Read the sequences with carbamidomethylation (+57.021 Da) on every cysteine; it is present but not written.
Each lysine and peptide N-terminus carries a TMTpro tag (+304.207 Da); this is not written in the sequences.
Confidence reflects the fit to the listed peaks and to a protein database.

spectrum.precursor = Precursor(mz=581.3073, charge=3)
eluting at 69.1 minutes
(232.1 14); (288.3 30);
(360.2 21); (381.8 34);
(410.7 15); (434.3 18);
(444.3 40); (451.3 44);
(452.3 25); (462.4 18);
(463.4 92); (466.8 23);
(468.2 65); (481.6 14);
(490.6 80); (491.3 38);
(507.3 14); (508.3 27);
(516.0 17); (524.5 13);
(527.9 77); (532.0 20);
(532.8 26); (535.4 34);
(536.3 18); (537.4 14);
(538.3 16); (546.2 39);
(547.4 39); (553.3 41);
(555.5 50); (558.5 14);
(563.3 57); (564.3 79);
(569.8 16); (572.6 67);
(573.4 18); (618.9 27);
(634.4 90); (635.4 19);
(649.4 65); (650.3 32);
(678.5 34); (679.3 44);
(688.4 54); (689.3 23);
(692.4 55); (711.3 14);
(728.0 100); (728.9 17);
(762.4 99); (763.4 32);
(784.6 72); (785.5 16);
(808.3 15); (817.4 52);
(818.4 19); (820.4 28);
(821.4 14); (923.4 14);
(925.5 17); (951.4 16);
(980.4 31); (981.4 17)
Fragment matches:
* 288.3 = y2 +IR
* 444.3 = y4 +GV
* 573.4 = y5 +E
* 688.4 = y6 +D
* 817.4 = y7 +E
* 980.4 = y8 +Y
* 490.6 = y8 2+
* 649.4 = b3 +SWA
* 762.4 = b4 +L
* 925.5 = b5 +Y
* 527.9 = b6 2+ +E
* 678.5 = b9 2+ +DEG
* 728.0 = b10 2+ +V
* 784.6 = b11 2+ +I
* 650.3 = b3 isotope
* 689.3 = y6 isotope
* 763.4 = b4 isotope
* 818.4 = y7 isotope
* 981.4 = y8 isotope
Sequences that fit:
  SWALYEDEGVIR [confident]
Calculated mass: 1740.9007 Da | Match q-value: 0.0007 | Protein match: NCK-interacting protein with SH3 domain (NCKIPSD, Q9NZQ3) | Protein positions: 400-411 | Taxon: Homo sapiens | Precursor neutral mass: 1740.900 Da | Order not fixed by the main ion series: S1-A3

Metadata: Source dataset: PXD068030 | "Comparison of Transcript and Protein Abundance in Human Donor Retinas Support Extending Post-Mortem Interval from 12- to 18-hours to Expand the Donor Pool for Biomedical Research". The sample material stems from Homo sapiens. Experimental condition: material: retina (macular punch inferior to fovea); mixed in multiplex: post-mortem interval 12 h and 18 h, 7 donors; fraction: high pH fraction 22% acetonitrile. The digesting enzyme was trypsin. Acquired on Orbitrap Eclipse with CID. Fragment tolerance: 0.5 m/z.